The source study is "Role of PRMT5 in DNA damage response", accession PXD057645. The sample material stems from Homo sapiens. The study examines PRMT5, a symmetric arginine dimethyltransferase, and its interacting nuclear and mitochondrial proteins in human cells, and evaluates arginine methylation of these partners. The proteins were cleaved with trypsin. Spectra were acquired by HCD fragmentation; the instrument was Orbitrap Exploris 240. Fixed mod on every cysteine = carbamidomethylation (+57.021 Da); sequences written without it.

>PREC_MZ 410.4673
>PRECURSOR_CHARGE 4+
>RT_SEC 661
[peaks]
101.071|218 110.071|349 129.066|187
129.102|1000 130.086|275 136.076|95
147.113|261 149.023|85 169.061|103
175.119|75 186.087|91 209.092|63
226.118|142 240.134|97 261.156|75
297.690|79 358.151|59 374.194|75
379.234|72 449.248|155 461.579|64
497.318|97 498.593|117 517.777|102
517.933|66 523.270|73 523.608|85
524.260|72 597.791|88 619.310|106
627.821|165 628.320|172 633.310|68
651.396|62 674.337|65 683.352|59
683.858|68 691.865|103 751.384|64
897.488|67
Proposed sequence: AGQKGYHHRTEINK
ID confidence: 0.50
Other candidates: AGQKGYHHRTELNK 0.50
Fragment annotation under the best match: 101.07 -> a2+, 110.07 -> imm(H), 129.07 -> b2+, 129.10 -> y1-H2O+, 130.09 -> y1-NH3+, 136.08 -> imm(Y), 147.11 -> y1+, 186.09 -> int(GQ), 261.16 -> y2+, 358.15 -> int(GYH), 449.25 -> y7++, 461.58 -> y11+++, 517.78 -> y8++, 523.27 -> y13+++, 523.61 -> y13+++ isotope, 524.26 -> int(HRTE), 619.31 -> y10-NH3++, 627.82 -> y10++, 628.32 -> y10++ isotope, 633.31 -> b11++, 683.35 -> y11-NH3++, 683.86 -> y11-NH3++ isotope, 691.87 -> y11++, 897.49 -> y7+